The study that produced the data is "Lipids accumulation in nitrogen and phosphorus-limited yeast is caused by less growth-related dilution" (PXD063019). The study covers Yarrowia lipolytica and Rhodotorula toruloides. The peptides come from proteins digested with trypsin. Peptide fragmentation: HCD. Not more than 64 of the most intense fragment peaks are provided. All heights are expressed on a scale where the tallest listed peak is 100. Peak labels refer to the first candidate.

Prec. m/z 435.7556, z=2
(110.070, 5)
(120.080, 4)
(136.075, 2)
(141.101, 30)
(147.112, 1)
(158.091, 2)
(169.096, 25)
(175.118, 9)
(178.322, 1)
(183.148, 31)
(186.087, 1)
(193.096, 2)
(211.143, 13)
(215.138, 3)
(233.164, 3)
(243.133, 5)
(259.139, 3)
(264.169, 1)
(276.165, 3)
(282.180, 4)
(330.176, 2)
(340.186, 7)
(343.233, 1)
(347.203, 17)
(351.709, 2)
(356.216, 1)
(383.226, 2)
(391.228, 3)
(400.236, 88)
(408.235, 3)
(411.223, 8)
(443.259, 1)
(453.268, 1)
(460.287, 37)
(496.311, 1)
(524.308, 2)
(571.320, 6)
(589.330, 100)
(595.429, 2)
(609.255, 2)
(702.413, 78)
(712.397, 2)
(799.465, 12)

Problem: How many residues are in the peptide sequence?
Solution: Number of residues: 8.

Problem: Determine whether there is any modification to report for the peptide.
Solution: Nope.

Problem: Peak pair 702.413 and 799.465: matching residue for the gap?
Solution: They sit 97.052 apart, and that matches proline (P) (residue mass 97.053).

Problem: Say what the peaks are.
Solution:
mz,ion
141.10,a2
158.09,y1-NH3
169.10,b2
175.12,y1
183.15,int. PI-CO
211.14,int. PI
215.14,int. IE-CO
243.13,int. IE
259.14,y2-NH3
264.17,b3-H2O
276.17,y2
282.18,b3
330.18,y3-NH3
340.19,int. PIE
347.20,y3
351.71,y6²⁺
356.22,int. IEI
383.23,a4
391.23,y7-H2O²⁺
400.24,y7²⁺
411.22,b4
443.26,y4-NH3
453.27,int. PIEI
460.29,y4
496.31,a5
524.31,b5
571.32,y5-H2O
589.33,y5
702.41,y6
799.47,y7

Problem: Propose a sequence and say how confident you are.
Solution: APIEIATR
Conf.: 99%